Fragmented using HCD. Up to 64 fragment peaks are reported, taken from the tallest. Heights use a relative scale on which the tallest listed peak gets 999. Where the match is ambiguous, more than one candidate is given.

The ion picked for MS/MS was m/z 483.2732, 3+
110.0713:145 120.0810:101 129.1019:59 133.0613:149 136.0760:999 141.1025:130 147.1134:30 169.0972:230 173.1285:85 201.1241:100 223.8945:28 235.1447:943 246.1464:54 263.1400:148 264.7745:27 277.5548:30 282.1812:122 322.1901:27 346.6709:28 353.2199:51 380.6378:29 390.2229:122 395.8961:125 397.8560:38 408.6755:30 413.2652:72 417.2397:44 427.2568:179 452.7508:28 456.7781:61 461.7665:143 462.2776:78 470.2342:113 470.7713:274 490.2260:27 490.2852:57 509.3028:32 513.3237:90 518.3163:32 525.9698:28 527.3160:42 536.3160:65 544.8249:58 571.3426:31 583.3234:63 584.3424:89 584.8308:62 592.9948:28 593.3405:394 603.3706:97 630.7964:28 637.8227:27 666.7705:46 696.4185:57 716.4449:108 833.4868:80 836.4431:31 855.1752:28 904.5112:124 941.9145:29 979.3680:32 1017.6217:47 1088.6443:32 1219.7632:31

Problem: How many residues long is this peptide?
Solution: The peptide is 13 residues long.

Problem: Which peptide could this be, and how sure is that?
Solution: YVPAIAHLIHSLN [high]

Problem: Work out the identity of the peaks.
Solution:
mz,ion
110.0713,immonium H
133.0613,y1+
136.0760,immonium Y
141.1025,int. PA-CO
169.0972,int. PA
173.1285,int. SL-CO
201.1241,int. SL
235.1447,a2+
246.1464,y2+
263.1400,b2+
282.1812,int. PAI
322.1901,int. IAH
353.2199,int. PAIA
395.8961,y11+++
417.2397,y7++
452.7508,y8++
470.2342,y4+
509.3028,y9++
544.8249,y10++
583.3234,y5+
584.3424,y11-H2O++
584.8308,y11-NH3++
593.3405,y11++
696.4185,y6+
904.5112,y8+
1088.6443,y10+